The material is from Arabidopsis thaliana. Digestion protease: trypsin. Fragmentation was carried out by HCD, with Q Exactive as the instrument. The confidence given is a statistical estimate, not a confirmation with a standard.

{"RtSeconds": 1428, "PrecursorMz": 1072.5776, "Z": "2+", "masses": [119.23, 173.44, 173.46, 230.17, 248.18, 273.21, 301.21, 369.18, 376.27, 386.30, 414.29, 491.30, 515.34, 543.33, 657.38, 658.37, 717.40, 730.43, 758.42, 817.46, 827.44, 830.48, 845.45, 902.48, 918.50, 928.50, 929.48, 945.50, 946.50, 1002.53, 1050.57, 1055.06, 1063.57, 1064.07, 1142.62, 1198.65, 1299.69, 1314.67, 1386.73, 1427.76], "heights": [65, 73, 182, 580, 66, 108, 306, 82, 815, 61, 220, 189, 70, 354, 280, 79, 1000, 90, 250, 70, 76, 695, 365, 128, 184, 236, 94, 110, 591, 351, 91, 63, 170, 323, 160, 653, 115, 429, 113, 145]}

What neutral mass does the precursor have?
Mass (neutral) 2143.141 Da, computed as (m/z − 1.00728) × 2.

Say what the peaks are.
y1 +K[TMT6plex] 376.27, y2 +D 491.30, y4 +PE 717.40, y5 +L 830.48, y6 +D 945.50, y7 +G 1002.53, y9 +PV 1198.65, y10 +T 1299.69, y11 +S 1386.73, b1 +[TMT6plex]-A 301.21, b2 +L 414.29, b3 +E 543.33, b4 +N 657.38, b5 +T 758.42, b6 +S 845.45, b7 +T 946.50, b9 +PV 1142.62, b11 +GD 1314.67, b12 +L 1427.76, b6-H2O 827.44, b7-H2O 928.50, b7-NH3 929.48, a1 273.21, a2 386.30, a3 515.34, a5 730.43, a6 817.46, a7 918.50, precursor-H2O^2 1063.57, precursor-NH3^2 1064.07, internal-PVGD 369.18, whole tag 230.17

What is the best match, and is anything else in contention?
[TMT6plex]-ALENTSTPVGDLPEDK[TMT6plex] [99%]